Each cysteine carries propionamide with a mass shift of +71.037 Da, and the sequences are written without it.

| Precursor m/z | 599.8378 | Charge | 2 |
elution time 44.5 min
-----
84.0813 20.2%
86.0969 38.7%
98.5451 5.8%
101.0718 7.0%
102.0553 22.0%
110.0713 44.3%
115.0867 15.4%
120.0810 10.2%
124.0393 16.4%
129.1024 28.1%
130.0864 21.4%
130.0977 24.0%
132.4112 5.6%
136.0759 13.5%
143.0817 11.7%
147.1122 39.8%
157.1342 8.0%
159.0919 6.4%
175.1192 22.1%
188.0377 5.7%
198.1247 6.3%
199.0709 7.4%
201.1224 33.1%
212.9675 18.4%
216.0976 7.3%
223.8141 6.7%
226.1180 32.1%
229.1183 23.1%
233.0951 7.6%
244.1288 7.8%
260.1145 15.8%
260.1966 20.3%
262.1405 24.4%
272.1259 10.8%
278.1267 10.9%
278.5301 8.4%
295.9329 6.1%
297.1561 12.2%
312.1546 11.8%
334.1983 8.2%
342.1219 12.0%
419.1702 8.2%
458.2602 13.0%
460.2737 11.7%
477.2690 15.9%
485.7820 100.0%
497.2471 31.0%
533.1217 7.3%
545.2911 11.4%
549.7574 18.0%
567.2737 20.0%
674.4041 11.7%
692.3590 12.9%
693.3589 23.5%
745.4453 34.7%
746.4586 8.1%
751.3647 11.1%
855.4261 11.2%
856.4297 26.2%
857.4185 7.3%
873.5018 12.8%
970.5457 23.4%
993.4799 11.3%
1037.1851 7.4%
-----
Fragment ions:
m/z 147.1122: y1
m/z 260.1966: y2
m/z 460.2737: y4
m/z 674.4041: y6
m/z 745.4453: y7
m/z 873.5018: y8
m/z 970.5457: y9
m/z 485.7820: y9^2
m/z 229.1183: b2
m/z 129.1024: y1-H2O
m/z 130.0864: y1-NH3
m/z 477.2690: y9-NH3^2
m/z 201.1224: a2
m/z 297.1561: internal-PQA
m/z 84.0813: imm. K-NH3
m/z 86.0969: imm. L/I
m/z 101.0718: imm. Q
m/z 102.0553: imm. E
Sequence: VEPQATIAEIK - 99%
Calculated mass: 1197.6605 Da
Mass error: +0.5 ppm
Share of listed intensity explained: 43%
Protein match: Very-long-chain enoyl-CoA reductase (TECR, Q3ZCD7)
Position in protein: 23-33
Order not fixed by the main ion series: V1-E2, T6-I7, A8-E9

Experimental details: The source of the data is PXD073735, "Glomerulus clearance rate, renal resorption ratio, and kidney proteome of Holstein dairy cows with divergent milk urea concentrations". Origin (species): Bos taurus. Recorded for this sample: strain: German Holstein; material: kidney cortex and medulla; medium: total mixed ration, 15% crude protein. Digestion: trypsin. The experiment used Q Exactive HF as its mass spectrometer.